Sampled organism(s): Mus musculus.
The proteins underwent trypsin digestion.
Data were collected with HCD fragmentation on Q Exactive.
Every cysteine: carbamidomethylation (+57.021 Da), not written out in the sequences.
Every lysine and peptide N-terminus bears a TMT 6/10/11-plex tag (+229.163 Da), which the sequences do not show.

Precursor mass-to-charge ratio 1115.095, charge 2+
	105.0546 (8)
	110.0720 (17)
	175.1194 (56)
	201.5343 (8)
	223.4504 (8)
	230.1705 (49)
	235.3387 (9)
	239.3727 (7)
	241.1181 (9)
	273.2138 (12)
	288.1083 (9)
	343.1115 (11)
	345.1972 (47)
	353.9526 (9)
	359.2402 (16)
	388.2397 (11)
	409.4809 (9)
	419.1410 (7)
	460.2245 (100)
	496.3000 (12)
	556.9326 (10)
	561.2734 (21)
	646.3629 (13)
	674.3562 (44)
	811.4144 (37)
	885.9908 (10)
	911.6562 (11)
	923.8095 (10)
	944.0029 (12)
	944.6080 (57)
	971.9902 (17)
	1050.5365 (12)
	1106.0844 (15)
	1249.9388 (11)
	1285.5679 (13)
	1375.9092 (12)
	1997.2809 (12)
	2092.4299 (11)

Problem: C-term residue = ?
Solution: Residue: arginine (R).

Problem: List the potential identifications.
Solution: DDTLHETEDVKEAIR
Conf.: 0.99
Other contenders: none found

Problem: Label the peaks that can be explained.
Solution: 110.07 is Imm-H, 175.12 is y1+, 230.17 is tag ion, 345.20 is b1+, 359.24 is y3+, 460.22 is b2+, 561.27 is b3+, 646.36 is a4+, 674.36 is b4+, 811.41 is b5+, 944.61 is y6+, 1106.08 is prec-H2O++, 1285.57 is b9+

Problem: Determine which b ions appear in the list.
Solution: b1, b2, b3, b4, b5 and b9.

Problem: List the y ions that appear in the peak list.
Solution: y1, y3 and y6.

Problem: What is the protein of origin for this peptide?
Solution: Cytochrome b-c1 complex subunit 7 (Uqcrb, Q9D855), residues 35 to 49.

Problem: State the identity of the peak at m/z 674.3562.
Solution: At m/z 674.3562 the ion is b4+, which denotes the first 4 residues (DDTL), charge 1+.